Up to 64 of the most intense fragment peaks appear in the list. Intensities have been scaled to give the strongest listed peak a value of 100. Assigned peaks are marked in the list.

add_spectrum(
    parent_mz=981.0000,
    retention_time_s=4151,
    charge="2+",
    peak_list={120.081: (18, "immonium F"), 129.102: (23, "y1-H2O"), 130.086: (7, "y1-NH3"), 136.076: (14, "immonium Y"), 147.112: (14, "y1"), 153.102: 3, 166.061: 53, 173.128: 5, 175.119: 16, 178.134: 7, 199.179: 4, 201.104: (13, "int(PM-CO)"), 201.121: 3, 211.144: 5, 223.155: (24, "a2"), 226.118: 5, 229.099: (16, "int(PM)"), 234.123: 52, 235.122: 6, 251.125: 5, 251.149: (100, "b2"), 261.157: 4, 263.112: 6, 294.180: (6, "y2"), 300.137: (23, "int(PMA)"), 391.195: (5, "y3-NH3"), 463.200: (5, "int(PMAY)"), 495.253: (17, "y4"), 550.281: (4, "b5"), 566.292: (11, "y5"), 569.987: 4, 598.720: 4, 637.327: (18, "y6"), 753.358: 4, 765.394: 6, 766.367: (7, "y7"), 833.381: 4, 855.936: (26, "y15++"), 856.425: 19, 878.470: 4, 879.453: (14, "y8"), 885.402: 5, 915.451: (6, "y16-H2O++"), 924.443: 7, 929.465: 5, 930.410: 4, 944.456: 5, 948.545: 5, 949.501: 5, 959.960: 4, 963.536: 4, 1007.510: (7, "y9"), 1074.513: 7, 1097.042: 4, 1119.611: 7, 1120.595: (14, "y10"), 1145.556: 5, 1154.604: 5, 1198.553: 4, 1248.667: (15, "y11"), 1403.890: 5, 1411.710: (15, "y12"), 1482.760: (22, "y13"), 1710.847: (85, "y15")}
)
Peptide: IHPMAYQLQLQ[Deamidated]AASNFK, likely, 75% / IHPMAYQLQ[Deamidated]LQAASNFK, unlikely, 20%
Source protein: Casein kinase II subunit beta (CSNK2B, P67870)
Protein positions: 192-208

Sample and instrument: Origin (species): Homo sapiens. The protein sample was treated with trypsin for digestion. Precursor fragmentation: HCD.